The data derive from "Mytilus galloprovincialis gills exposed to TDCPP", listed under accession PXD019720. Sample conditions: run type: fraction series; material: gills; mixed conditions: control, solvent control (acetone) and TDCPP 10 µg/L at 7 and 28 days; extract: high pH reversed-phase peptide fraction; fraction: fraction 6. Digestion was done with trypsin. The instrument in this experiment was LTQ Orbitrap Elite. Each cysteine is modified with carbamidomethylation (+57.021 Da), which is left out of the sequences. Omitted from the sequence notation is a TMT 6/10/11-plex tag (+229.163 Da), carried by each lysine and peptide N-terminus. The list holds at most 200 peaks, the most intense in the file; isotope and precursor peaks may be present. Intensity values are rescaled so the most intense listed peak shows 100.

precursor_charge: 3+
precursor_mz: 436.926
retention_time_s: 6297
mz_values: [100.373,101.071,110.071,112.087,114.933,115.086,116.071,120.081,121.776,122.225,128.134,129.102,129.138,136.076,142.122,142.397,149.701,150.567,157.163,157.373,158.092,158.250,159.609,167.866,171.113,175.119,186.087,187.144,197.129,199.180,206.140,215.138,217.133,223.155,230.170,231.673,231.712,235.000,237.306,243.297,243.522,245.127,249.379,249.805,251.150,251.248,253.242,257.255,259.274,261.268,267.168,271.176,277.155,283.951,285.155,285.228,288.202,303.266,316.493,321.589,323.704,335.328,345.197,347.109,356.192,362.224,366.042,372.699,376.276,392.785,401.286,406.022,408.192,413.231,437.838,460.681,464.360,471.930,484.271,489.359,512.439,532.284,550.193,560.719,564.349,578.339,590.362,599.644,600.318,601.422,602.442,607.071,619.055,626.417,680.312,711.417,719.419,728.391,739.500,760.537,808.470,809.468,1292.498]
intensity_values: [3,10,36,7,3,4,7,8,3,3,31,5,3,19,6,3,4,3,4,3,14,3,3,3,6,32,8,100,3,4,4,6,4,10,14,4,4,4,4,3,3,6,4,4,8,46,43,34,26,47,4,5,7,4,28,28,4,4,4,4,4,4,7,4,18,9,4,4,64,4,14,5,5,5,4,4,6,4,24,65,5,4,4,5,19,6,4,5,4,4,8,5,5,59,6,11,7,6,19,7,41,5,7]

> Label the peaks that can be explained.
175.119 y1, 288.202 y2, 401.286 y3, 564.349 y4, 711.417 y5, 808.470 y6, 345.197 b1, 251.150 b2++, 158.092 y1-NH3, 271.176 y2-NH3, 484.271 b2-NH3, 728.391 b4-NH3, 112.087 imm. R-NH3, 120.081 imm. F, 136.076 imm. Y, 230.170 tag ion, 128.134 reporter ion, 129.138 reporter ion, 809.468 y6 13C

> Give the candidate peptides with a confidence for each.
DRPFYLLR (prob. 0.99)

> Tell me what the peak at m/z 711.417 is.
Peak at m/z 711.417, assigned y5: the last 5 residues (FYLLR), charge 1+.

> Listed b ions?
b1 and b2.

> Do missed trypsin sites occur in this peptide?
Missed sites: 0.